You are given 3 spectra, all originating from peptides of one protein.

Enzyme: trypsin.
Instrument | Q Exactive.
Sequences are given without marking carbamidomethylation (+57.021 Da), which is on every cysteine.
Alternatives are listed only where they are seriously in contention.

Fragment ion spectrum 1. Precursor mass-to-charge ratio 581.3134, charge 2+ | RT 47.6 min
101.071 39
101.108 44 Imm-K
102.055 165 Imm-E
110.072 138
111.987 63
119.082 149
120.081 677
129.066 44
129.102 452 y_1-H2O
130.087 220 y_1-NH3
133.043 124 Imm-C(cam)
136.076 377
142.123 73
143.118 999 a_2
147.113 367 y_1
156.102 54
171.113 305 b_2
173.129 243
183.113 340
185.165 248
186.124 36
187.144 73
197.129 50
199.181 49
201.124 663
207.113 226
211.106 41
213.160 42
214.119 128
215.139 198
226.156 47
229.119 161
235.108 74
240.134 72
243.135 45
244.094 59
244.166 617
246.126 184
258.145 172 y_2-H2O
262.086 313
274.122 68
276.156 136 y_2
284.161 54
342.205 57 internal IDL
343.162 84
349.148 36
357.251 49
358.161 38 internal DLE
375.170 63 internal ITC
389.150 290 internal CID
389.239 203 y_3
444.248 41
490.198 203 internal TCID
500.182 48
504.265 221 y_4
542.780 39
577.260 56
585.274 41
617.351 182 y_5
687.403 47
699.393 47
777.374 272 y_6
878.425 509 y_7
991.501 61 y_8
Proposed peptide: GLITCIDLEK, 99%

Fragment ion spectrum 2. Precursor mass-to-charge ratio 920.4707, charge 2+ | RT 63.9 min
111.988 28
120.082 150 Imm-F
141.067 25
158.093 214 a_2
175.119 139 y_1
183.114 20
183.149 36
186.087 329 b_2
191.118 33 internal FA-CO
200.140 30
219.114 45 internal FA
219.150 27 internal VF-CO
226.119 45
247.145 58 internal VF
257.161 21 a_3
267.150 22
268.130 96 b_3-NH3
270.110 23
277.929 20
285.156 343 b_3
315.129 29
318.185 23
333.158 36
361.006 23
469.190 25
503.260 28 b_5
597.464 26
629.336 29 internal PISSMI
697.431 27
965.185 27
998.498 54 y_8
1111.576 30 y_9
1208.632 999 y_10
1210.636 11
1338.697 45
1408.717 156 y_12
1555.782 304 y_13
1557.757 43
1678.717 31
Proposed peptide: NAVFAEPISSMIYIER, 99%

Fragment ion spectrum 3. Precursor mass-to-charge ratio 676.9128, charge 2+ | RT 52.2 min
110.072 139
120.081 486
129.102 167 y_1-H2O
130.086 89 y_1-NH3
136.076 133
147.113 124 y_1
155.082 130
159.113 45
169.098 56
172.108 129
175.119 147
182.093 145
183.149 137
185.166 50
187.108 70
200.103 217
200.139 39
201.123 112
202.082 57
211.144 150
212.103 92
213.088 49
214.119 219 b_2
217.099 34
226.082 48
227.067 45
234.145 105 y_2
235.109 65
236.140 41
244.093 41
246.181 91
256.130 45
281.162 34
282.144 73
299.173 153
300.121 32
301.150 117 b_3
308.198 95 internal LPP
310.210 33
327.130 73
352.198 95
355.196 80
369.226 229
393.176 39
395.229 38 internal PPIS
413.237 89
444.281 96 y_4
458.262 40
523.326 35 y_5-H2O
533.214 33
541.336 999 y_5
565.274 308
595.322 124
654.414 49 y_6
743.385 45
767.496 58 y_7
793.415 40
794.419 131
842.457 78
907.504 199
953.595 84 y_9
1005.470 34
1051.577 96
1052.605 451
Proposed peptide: VNSVSVLLPPISK, 99%

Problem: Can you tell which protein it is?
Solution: DUF1015 domain-containing protein (TPE_1961, S5ZVT9, Treponema pedis).

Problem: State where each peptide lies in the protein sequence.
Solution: NAVFAEPISSMIYIER (89-104), GLITCIDLEK (114-123), VNSVSVLLPPISK (398-410).

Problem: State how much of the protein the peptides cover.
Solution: 9% coverage, from 39 of 446 residues.